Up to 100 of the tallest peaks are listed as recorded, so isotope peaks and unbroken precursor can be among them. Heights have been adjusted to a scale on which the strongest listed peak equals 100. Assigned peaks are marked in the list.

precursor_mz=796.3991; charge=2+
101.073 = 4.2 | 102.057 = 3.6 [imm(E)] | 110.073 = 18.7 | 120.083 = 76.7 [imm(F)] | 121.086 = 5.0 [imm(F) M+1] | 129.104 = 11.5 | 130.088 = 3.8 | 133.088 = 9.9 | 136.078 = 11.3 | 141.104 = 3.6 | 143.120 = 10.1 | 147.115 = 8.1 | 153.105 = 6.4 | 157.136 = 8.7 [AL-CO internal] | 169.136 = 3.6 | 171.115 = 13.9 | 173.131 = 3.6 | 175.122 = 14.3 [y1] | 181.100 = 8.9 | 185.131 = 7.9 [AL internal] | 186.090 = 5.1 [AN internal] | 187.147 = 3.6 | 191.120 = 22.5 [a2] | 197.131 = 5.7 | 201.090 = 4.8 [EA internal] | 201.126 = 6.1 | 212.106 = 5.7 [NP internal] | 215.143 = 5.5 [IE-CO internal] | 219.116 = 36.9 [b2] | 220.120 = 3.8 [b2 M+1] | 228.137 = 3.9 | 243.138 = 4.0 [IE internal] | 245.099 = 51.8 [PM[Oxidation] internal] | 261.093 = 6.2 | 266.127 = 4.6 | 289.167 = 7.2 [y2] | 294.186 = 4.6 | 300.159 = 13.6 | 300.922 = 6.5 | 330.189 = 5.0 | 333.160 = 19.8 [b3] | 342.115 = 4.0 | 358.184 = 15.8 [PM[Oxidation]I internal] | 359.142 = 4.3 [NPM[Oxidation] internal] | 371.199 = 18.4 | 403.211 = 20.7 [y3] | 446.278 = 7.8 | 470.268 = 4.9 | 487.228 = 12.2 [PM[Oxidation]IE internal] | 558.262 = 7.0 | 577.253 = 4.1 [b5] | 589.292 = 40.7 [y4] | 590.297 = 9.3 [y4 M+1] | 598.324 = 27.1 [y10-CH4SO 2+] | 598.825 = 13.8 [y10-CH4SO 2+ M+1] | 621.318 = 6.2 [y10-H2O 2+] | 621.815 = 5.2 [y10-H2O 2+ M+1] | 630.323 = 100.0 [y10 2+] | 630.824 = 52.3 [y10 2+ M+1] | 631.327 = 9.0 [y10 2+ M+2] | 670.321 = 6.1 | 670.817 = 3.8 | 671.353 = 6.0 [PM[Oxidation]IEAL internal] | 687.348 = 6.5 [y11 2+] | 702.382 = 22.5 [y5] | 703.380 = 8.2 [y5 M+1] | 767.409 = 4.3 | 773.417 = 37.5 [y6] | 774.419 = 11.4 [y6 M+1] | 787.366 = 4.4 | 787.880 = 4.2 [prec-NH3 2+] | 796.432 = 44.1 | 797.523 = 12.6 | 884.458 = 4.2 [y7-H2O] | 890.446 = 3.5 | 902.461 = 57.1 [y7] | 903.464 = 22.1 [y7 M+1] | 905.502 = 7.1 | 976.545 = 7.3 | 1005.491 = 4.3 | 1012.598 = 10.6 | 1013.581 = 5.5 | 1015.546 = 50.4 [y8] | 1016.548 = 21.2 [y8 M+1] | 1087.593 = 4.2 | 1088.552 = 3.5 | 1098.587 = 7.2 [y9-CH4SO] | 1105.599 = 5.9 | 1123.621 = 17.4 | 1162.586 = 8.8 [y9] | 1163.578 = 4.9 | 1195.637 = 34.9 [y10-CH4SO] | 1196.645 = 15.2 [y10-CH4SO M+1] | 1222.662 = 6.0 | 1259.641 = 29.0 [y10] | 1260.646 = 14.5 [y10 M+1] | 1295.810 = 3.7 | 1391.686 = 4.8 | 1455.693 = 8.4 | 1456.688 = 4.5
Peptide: FANPM[Oxidation]IEALWNNR (confidence 99%)
Modified residues: oxidation on M5; Chemical formula: C71H106N20O20S; Monoisotopic mass: 1590.7613 Da; Precursor mass error: +14.0 ppm; Cleavages seen: 11 of 12; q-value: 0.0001; Residues whose order the peaks leave open: F1-A2

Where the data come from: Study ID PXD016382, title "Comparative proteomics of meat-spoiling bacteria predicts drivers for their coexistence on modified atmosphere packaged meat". Recorded for this sample: material: bacterial cells; medium: meat simulation medium; time: exponential growth phase. Peptides were produced with trypsin as the protease. Mass spectrometer: Q Exactive HF-X. Fragmentation method: HCD.